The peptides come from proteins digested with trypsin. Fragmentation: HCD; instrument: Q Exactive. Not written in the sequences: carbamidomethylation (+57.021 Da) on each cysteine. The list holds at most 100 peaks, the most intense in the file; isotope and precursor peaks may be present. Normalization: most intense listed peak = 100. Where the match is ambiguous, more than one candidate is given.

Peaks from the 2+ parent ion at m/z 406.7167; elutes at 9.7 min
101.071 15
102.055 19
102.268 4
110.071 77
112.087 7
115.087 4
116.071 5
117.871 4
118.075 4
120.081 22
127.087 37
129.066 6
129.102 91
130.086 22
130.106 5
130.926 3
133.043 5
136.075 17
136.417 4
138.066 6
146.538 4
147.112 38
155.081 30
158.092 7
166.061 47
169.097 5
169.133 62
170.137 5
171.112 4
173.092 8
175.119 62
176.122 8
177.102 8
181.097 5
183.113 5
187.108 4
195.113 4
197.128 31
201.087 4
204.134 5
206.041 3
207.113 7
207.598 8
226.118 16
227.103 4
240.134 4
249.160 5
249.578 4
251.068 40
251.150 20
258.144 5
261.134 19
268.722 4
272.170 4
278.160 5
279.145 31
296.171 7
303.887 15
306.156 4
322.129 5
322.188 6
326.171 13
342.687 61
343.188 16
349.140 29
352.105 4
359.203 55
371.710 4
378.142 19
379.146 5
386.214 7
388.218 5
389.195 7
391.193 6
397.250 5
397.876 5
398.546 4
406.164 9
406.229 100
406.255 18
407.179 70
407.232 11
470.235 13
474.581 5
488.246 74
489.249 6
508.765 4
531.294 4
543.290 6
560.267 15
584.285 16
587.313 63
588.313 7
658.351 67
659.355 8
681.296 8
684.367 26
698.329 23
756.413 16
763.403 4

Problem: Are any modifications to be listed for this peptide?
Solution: No modification to report.

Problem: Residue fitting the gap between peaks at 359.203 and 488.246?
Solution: Delta = 129.043; match: glutamate (E) (residue mass 129.043).

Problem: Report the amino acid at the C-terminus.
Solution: Arginine [R].

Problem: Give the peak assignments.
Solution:
101.07 → a2
102.06 → imm(E)
112.09 → imm(R-17)
129.07 → b2
158.09 → y1-17
175.12 → y1
176.12 → y1 isotope
226.12 → b3
326.17 → int PVE
342.69 → y6(2+)
343.19 → y6(2+) isotope
359.20 → y3
470.24 → y4-18
488.25 → y4
489.25 → y4 isotope
587.31 → y5
588.31 → y5 isotope
684.37 → y6

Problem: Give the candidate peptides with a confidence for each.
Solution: GAPVEPSR
Conf.: 95%

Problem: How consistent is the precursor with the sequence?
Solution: Calculation gives m/z 406.7167, hence an error of 0.0 ppm.

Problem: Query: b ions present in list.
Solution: b2 and b3.

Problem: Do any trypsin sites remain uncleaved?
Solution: None present.